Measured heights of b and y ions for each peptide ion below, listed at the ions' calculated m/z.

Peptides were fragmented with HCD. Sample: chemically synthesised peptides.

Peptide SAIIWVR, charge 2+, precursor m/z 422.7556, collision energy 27
159.0764 260 "b2"
175.1190 150 "y1"
272.1605 220 "b3"
274.1874 90 "y2"
287.1790 30 "y4^2"
343.7210 20 "y5^2"
460.2667 819 "y3"
573.3508 999 "y4"
686.4348 509 "y5"
757.4719 40 "y6"

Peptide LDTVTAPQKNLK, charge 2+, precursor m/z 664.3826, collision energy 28
147.1128 140 "y1"
229.1183 220 "b2"
260.1969 70 "y2"
330.1660 420 "b3"
364.2267 40 "y6^2"
374.2398 80 "y3"
429.2344 90 "b4"
450.2691 160 "y8^2"
499.8033 150 "y9^2"
502.3347 40 "y4"
530.2820 80 "b5"
534.7878 30 "b10^2"
550.3271 829 "y10^2"
601.3192 60 "b6"
607.8406 330 "y11^2"
727.4461 989 "y6"
798.4832 480 "y7"
899.5309 999 "y8"
998.5993 130 "y9"
1068.5684 80 "b10"
1099.6470 70 "y10"
1181.6525 110 "b11"
1214.6740 40 "y11"

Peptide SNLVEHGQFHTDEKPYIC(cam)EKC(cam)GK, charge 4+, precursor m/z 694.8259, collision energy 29
202.0822 999 "b2"
204.1343 67 "y2"
315.1663 666 "b3"
364.1649 67 "y3"
391.1702 67 "y6^2"
414.2347 133 "b4"
492.2599 67 "y4"
575.2755 133 "b10^2"
577.7703 333 "y9^2"
588.9396 67 "y14^3"
621.3025 133 "y5"
625.7993 67 "b11^2"
641.8177 67 "y10^2"
683.3127 67 "b12^2"
699.6558 200 "y17^3"
706.3391 133 "y11^2"
745.3421 533 "y18^3"
781.3331 333 "y6"
788.3563 599 "y19^3"
814.3763 200 "y13^2"
821.3791 666 "y20^3"
859.0738 333 "y21^3"
882.9058 133 "y14^2"
894.4172 133 "y7"
1012.4847 67 "b9"
1048.9801 133 "y17^2"
1154.5333 266 "y9"

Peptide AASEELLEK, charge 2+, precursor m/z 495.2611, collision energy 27
143.0815 509 "b2"
147.1128 70 "y1"
230.1135 60 "b3"
276.1554 100 "y2"
389.2395 100 "y3"
424.2240 190 "y7^2"
459.7426 60 "y8^2"
502.3235 100 "y4"
601.2828 10 "b6"
631.3661 270 "y5"
760.4087 170 "y6"
847.4407 999 "y7"
918.4778 110 "y8"

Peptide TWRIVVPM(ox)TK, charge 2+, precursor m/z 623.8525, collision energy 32
147.1128 210 "y1"
248.1605 298 "y2"
288.1343 53 "b2"
378.2318 35 "b6^2"
395.1959 35 "y3"
426.7581 140 "b7^2"
444.2354 88 "b3"
492.2487 456 "y4"
500.2758 35 "b8^2"
557.3195 35 "b4"
591.3171 70 "y5"
656.3879 193 "b5"
690.3855 18 "y6"
755.4563 999 "b6"
803.4695 35 "y7"
999.5444 105 "b8"
1100.5922 53 "b9"

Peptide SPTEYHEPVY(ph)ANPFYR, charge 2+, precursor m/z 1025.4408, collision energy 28
175.1190 80 "y1"
415.1823 90 "b4"
578.2457 90 "b5"
582.3035 170 "y4"
696.3464 30 "y5"
715.3046 150 "b6"
736.8215 100 "y11^2"
767.3835 30 "y6"
818.3532 140 "y12^2"
844.3472 430 "b7"
882.8745 70 "y13^2"
933.3984 240 "y14^2"
981.9247 60 "y15^2"
1010.4131 80 "y7"
1109.4816 40 "y8"
1206.5343 999 "y9"
1335.5769 130 "y10"
1468.5780 20 "b12"
1472.6359 140 "y11"
1635.6992 30 "y12"

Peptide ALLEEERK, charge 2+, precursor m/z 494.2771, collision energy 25
147.1128 40 "y1"
185.1284 450 "b2"
298.2125 150 "b3"
303.2139 120 "y2"
345.6745 30 "y5^2"
402.2165 999 "y6^2"
427.2551 40 "b4"
432.2565 90 "y3"
458.7585 280 "y7^2"
556.2977 20 "b5"
561.2991 290 "y4"
685.3403 30 "b6"
690.3417 679 "y5"
803.4258 849 "y6"
841.4414 60 "b7"

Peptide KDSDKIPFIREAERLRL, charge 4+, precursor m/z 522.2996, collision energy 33
132.1019 170 "y1"
244.1292 132 "b2"
279.1977 57 "y4^2"
331.1612 38 "b3"
379.2376 113 "y6^2"
446.1881 94 "b4"
467.2771 189 "y11^3"
504.9718 94 "y12^3"
547.6702 396 "y13^3"
574.2831 57 "b5"
586.0125 113 "y14^3"
615.0231 603 "y15^3"
653.3654 999 "y16^3"
700.4120 339 "y11^2"
756.9541 38 "y12^2"
757.4679 57 "y6"

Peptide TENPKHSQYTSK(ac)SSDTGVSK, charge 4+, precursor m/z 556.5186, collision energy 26
147.1128 120 "y1"
231.0975 210 "b2"
234.1448 250 "y2"
333.2133 40 "y3"
345.1405 40 "b3"
347.1743 40 "y7^2"
390.2347 220 "y4"
390.6903 40 "y8^2"
491.2824 569 "y5"
510.9109 320 "b13^3"
543.2542 270 "b9^2"
593.7780 410 "b10^2"
606.3093 659 "y6"
611.9465 110 "b16^3"
637.2940 999 "b11^2"
693.3414 799 "y7"
722.3468 480 "b12^2"
765.8628 150 "b13^2"
780.3734 959 "y8"
866.8923 40 "b15^2"

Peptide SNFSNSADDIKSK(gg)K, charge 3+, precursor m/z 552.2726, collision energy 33
147.1128 340 "y1"
202.0822 999 "b2"
349.1506 100 "b3"
359.2345 140 "y5^2"
389.2507 90 "y2"
416.7480 40 "y6^2"
436.1827 70 "b4"
474.2614 60 "y7^2"
476.2827 380 "y3"
509.7800 180 "y8^2"
553.2960 529 "y9^2"
604.3777 350 "y4"
610.3175 529 "y10^2"
653.8335 649 "y11^2"
717.4617 150 "y5"
727.3677 390 "y12^2"
832.4887 140 "y6"
947.5156 210 "y7"
1018.5527 160 "y8"
1105.5847 120 "y9"

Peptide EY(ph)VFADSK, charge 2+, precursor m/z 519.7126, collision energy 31
147.1128 180 "y1"
234.1448 999 "y2"
349.1718 410 "y3"
373.0795 200 "b2"
420.2089 629 "y4"
472.1479 90 "b3"
567.2773 769 "y5"
619.2164 10 "b4"
666.3457 290 "y6"
909.3754 50 "y7"

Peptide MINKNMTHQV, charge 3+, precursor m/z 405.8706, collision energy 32
118.0863 322 "y1"
245.1318 193 "b2"
246.1448 451 "y2"
383.2037 854 "y3"
429.2185 548 "y7^2"
484.2514 790 "y4"
486.2400 516 "y8^2"
542.7820 145 "y9^2"
601.3126 193 "b5"
615.2919 483 "y5"
729.3348 999 "y6"
857.4298 354 "y7"
971.4727 242 "y8"

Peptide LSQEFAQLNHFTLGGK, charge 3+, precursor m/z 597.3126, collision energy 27
147.1128 40 "y1"
201.1234 260 "b2"
204.1343 50 "y2"
261.1557 140 "y3"
329.1819 30 "b3"
374.2398 50 "y4"
380.2110 20 "y7^2"
437.2325 50 "y8^2"
458.2245 60 "b4"
475.2875 90 "y5"
493.7745 90 "y9^2"
557.8038 140 "y10^2"
584.7909 20 "b10^2"
593.3224 390 "y11^2"
622.3559 100 "y6"
666.8566 599 "y12^2"
676.3301 20 "b6"
731.3779 799 "y13^2"
759.4148 90 "y7"
795.4072 569 "y14^2"
804.3887 20 "b7"
838.9232 999 "y15^2"
873.4577 140 "y8"
986.5418 100 "y9"
1114.6003 60 "y10"
1185.6375 60 "y11"
1332.7059 40 "y12"
1416.6907 10 "b12"
1461.7485 20 "y13"